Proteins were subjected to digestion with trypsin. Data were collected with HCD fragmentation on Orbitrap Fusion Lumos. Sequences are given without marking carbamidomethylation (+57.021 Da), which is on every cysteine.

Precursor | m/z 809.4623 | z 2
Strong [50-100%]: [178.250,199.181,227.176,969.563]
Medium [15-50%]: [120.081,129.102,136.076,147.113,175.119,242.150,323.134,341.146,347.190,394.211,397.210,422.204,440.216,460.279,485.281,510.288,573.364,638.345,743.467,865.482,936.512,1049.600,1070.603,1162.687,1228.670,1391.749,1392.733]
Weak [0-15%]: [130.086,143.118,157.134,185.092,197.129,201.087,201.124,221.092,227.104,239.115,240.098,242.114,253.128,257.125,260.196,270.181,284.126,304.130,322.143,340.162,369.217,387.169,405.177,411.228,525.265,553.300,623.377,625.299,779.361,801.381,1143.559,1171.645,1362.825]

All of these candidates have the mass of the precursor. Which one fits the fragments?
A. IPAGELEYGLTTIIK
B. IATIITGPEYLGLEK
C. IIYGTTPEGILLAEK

The answer is C. In terms of matched b and y ions, the counts are 2 for A, 1 for B and 12 for C.

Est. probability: 99%
Annotated peaks:
129.10  y1-H2O+
130.09  y1-NH3+
136.08  imm Y
147.11  y1+
199.18  a2+
227.18  b2+
284.13  PEG internal
304.13  YGT-H2O internal
322.14  YGT internal
347.19  y3+
397.21  PEGI internal
460.28  y4+
485.28  y9++
573.36  y5+
623.38  PEGILL internal
743.47  y7+
969.56  y9+
1070.60  y10+
1171.65  y11+
1228.67  y12+
1391.75  y13+
Another precursor seems to contribute: QQTVILAGGLLNYTK, charge 2, m/z 809.96; its peaks: b2+ 257.13, y3+ 411.23, y4+ 525.27, y8+ 865.48, y9+ 936.51, y10+ 1049.60, y11+ 1162.69